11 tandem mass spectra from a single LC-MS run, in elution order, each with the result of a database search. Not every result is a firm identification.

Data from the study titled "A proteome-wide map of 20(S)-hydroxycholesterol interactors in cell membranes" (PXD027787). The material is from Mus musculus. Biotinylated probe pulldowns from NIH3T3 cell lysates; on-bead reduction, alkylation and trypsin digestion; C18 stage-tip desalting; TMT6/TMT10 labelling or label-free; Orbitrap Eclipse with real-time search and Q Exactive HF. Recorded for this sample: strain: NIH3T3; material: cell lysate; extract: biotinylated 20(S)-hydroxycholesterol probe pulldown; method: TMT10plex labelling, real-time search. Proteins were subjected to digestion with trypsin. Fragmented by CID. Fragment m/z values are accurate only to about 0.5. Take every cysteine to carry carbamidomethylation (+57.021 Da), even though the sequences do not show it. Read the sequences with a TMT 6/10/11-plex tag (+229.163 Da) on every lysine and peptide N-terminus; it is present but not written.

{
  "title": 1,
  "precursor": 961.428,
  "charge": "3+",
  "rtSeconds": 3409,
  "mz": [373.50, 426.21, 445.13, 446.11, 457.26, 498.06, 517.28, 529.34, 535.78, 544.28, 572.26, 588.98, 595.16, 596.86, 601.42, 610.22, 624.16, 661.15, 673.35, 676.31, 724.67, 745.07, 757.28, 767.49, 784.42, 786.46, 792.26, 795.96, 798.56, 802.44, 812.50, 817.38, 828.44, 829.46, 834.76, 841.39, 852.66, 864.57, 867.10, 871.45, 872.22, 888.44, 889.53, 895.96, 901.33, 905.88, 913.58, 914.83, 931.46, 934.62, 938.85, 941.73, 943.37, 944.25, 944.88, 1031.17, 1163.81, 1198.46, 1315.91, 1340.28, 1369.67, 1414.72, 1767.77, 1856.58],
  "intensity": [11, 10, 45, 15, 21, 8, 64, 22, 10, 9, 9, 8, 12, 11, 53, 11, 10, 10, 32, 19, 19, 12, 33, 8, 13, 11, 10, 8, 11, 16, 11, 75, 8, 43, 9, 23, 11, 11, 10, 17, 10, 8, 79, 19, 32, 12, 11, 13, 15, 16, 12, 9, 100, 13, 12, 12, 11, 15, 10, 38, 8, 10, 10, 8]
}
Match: unknown

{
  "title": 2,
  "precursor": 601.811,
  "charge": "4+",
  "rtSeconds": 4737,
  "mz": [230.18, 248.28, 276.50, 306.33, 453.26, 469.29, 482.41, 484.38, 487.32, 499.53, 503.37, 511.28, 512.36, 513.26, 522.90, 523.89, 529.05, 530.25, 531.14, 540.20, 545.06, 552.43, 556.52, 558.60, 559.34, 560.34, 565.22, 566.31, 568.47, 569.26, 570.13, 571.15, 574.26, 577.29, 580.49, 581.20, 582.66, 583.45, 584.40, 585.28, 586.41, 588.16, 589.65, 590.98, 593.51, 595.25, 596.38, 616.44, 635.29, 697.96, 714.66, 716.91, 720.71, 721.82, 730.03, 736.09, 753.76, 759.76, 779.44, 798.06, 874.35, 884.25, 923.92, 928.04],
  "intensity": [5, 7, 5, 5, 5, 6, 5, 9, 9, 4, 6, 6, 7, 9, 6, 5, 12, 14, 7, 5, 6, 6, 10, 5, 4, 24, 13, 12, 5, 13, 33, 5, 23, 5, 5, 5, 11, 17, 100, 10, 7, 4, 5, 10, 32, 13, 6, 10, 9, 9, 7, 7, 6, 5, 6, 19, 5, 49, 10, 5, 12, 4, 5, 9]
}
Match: unknown

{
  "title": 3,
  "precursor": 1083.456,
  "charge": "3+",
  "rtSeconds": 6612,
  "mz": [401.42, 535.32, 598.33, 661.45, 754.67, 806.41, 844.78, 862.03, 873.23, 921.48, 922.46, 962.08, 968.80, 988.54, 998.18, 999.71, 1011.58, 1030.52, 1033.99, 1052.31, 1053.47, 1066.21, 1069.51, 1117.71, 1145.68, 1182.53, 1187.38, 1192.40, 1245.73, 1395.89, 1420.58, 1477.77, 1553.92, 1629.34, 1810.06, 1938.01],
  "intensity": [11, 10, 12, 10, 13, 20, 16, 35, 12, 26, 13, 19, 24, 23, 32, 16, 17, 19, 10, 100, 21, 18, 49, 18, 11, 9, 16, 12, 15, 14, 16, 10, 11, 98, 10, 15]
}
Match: no peptide assigned

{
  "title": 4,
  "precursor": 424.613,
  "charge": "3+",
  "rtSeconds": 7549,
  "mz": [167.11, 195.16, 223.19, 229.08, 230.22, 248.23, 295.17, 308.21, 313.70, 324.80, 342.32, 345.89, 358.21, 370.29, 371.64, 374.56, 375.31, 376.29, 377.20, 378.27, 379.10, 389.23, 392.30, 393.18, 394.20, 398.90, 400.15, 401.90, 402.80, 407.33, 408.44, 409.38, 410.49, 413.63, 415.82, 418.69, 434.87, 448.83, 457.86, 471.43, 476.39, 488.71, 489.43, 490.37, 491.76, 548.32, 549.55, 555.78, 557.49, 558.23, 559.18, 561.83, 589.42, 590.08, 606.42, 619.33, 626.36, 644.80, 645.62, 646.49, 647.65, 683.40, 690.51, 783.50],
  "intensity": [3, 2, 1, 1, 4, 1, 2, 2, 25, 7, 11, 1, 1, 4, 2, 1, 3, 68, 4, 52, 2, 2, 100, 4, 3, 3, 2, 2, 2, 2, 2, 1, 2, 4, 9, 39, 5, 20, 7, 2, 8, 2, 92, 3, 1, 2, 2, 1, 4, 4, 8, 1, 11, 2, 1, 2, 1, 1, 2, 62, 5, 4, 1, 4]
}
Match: FVIGHLK (confidence 0.90)
Chemical formula: C56[13C]8H104N12[15N]2O12
Calculated mass: 1270.8167 Da
Bond coverage: 5 of 6
Order taken from the database: F1-V2
Fragment ions: 313.70 y3^2; 342.32 y4^2; 376.29 y1; 392.30 b5^2; 398.90 y5^2; 418.69 prec-18^3; 476.39 b2; 489.43 y2; 490.37 y2 iso1; 589.42 b3; 646.49 b4; 647.65 b4 iso1; 683.40 y4; 783.50 b5

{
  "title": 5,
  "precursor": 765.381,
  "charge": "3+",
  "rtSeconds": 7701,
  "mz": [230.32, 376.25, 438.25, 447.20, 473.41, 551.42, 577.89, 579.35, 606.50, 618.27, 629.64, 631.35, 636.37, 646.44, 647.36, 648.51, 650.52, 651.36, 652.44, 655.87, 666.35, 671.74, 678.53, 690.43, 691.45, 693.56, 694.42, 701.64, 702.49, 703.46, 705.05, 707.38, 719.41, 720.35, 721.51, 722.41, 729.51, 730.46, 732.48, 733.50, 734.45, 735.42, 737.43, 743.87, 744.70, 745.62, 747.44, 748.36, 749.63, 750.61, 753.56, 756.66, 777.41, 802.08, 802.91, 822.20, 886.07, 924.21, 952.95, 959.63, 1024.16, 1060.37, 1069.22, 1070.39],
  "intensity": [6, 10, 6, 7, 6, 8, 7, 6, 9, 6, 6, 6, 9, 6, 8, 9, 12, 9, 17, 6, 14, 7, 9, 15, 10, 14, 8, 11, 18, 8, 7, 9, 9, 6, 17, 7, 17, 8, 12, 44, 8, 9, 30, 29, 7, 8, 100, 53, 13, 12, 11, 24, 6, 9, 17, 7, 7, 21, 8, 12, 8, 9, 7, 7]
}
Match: none found

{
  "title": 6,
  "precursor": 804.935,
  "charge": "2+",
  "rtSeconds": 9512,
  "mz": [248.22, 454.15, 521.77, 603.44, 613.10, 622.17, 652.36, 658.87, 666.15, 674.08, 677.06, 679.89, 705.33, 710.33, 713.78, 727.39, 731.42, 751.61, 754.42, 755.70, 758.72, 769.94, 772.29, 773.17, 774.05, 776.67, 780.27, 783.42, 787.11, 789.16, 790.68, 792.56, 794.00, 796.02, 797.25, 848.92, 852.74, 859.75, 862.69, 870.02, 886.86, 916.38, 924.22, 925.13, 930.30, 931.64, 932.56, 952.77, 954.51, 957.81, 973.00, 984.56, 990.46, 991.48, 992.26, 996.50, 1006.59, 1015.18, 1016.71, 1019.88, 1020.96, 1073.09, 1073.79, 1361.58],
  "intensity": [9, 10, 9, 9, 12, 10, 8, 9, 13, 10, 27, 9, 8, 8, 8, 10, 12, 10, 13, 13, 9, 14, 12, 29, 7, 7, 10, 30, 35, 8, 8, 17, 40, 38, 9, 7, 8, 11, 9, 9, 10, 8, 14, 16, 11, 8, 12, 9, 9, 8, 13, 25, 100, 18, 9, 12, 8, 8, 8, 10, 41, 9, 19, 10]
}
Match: unidentified

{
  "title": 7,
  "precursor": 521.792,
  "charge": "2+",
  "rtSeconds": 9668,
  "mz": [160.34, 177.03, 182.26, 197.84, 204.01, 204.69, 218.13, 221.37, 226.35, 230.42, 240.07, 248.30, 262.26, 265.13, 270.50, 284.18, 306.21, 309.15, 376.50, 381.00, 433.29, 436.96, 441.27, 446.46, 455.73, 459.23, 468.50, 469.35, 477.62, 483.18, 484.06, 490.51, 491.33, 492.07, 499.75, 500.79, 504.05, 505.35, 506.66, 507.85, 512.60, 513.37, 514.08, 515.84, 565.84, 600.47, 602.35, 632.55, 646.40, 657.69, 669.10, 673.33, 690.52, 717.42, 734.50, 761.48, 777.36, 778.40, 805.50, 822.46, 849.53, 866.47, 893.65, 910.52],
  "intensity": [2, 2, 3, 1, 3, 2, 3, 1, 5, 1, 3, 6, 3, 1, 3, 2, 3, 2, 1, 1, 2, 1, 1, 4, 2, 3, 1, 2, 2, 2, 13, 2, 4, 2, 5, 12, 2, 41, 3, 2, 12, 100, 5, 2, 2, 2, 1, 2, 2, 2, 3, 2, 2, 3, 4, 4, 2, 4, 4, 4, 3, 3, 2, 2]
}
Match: no reliable match

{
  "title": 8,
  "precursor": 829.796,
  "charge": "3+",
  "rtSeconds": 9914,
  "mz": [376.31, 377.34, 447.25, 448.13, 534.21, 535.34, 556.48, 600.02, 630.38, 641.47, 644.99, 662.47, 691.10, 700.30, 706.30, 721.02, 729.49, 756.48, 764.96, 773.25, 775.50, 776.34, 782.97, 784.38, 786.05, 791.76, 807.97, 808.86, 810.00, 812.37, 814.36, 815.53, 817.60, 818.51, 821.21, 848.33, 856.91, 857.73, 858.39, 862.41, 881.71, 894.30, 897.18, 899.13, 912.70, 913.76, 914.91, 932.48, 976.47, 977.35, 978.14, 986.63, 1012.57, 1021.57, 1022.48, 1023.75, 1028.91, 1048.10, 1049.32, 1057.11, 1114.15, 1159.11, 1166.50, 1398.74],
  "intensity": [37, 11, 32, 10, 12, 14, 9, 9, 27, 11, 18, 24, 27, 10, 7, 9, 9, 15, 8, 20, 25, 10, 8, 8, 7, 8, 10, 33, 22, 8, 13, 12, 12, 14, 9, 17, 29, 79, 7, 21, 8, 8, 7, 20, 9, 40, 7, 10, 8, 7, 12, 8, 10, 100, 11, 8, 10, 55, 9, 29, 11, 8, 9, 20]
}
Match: not identified

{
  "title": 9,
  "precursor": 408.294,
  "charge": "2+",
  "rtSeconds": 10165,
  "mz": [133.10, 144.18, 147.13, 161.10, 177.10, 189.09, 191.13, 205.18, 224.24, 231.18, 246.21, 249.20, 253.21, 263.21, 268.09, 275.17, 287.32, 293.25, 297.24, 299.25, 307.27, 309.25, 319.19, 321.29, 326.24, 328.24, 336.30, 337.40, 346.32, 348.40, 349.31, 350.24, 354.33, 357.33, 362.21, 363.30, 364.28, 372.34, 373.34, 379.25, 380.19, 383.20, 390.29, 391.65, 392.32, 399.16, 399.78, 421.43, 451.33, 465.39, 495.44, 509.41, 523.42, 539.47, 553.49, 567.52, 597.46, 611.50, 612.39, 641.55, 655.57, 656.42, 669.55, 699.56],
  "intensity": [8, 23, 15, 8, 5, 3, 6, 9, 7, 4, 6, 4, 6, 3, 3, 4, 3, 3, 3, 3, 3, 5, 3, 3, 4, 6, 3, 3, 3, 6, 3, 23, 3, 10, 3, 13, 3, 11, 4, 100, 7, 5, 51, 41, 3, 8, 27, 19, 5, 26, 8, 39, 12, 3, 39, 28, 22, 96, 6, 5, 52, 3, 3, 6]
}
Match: no confident match

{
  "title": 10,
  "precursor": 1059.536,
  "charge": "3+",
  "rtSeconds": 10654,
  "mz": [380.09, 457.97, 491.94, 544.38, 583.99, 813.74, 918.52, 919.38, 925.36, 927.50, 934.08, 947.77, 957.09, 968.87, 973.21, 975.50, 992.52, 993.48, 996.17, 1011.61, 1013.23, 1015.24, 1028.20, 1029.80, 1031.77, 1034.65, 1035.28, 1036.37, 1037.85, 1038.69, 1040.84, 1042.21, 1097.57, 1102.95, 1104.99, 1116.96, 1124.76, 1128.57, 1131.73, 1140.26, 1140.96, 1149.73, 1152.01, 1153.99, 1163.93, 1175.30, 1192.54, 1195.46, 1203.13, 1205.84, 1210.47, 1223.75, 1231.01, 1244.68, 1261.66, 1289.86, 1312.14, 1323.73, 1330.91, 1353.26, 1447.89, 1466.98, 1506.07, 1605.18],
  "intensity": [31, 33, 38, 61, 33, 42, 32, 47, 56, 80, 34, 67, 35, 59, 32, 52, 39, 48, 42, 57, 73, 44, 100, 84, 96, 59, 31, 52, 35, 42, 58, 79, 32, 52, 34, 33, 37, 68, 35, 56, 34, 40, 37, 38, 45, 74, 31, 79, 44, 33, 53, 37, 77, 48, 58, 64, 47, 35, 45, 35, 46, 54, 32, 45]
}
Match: unidentified

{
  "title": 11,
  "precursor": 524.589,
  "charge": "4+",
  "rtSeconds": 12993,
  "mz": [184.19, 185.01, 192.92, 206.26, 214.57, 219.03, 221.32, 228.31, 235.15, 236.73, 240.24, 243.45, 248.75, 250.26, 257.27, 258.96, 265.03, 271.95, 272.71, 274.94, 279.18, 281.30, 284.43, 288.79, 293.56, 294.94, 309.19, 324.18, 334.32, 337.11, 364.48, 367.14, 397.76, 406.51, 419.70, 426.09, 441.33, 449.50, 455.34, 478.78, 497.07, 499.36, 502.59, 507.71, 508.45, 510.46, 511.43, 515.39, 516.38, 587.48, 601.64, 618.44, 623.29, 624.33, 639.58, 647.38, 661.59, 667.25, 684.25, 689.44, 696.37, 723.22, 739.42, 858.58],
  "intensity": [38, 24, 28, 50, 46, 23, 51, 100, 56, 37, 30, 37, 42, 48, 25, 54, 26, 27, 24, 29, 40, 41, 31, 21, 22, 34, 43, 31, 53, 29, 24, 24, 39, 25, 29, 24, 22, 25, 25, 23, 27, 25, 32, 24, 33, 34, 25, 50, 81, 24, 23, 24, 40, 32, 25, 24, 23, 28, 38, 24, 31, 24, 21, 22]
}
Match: no confident match